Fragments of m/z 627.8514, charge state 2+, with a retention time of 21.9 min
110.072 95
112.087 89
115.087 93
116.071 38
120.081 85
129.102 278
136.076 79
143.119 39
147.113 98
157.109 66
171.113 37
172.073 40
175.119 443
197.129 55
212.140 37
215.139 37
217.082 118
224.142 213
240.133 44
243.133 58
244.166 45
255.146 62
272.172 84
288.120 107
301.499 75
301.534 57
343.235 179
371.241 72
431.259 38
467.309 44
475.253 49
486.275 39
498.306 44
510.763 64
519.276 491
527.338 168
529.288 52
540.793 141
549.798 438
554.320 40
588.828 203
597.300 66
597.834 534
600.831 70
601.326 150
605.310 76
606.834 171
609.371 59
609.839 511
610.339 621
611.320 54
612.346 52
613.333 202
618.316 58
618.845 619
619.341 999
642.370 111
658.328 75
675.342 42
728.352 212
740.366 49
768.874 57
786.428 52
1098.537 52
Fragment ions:
| m/z | ion |
|---|---|
| 175.12 | y1+ |
| 272.17 | y2+ |
| 371.24 | y3+ |
| 527.34 | y4+ |
| 642.37 | y5+ |
| 243.13 | b2+ |
| 498.31 | b4+ |
| 613.33 | b5+ |
| 728.35 | b6+ |
| 540.79 | b9++ |
| 157.11 | y1-H2O+ |
| 255.15 | y2-NH3+ |
| 740.37 | y6-NH3+ |
| 554.32 | y9-H2O++ |
| 215.14 | a2+ |
| 618.85 | prec-H2O++ |
| 619.34 | prec-NH3++ |
| 112.09 | imm(R-NH3) |
Match: ELVRDDRVPR
Reliability: confident, 99%
Other contenders: none in contention
Modified residues: none | Chemical formula: C52H91N19O17 | Monoisotopic mass: 1253.6840 Da | Error: +3.4 ppm | Share of listed intensity explained: 37% | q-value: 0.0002 | Source protein: PHP domain-containing protein (OGH68_24100, A0ABY6IB51) | Location: 91-100 | Precursor neutral mass: 1253.688 Da

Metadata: The sample derives from Streptomyces peucetius subsp. caesius. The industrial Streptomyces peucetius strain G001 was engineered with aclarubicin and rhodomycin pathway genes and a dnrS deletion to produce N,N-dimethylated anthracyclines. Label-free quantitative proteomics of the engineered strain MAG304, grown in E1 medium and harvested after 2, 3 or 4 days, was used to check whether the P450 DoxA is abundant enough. The sample was digested using trypsin. Spectra were recorded on Q Exactive HF using HCD fragmentation.